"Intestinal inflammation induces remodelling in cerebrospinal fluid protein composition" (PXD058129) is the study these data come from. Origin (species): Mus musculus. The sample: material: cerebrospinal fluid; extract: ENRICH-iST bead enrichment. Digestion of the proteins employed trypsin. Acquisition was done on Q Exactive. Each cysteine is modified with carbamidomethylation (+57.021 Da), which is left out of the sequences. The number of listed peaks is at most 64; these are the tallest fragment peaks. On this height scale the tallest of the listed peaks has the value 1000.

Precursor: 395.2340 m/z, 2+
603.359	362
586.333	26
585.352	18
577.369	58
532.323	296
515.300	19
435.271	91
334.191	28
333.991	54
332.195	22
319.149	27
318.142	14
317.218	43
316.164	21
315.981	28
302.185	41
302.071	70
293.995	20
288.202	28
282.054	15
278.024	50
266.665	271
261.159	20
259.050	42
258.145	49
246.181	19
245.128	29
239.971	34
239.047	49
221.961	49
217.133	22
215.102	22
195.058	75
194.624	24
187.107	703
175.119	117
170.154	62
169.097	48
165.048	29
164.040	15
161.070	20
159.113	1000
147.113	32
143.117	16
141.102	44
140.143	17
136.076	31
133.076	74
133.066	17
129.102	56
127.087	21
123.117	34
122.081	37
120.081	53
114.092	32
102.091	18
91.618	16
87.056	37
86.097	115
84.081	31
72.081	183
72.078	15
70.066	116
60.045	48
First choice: SVAPFLR
Chance of being right: 0.95
Mods: none; Molecular formula: C37H60N10O9; Calculated monoisotopic mass: 788.4545 Da; Precursor mass error: -1.3 ppm; Bonds covered: 5 of 6; Organism: Mus musculus; Measured neutral mass: 788.453 Da
Peak assignments: 60.045 (a1); 70.066 (immonium P); 72.081 (immonium V); 86.097 (immonium L/I); 120.081 (immonium F); 159.113 (a2); 169.097 (b2-H2O); 175.119 (y1); 187.107 (b2); 217.133 (int. PF-CO); 245.128 (int. PF); 258.145 (b3); 261.159 (int. FL); 266.665 (y4++); 288.202 (y2); 302.185 (y5++); 316.164 (int. APF); 435.271 (y3); 515.300 (y4-NH3); 532.323 (y4); 586.333 (y5-NH3); 603.359 (y5)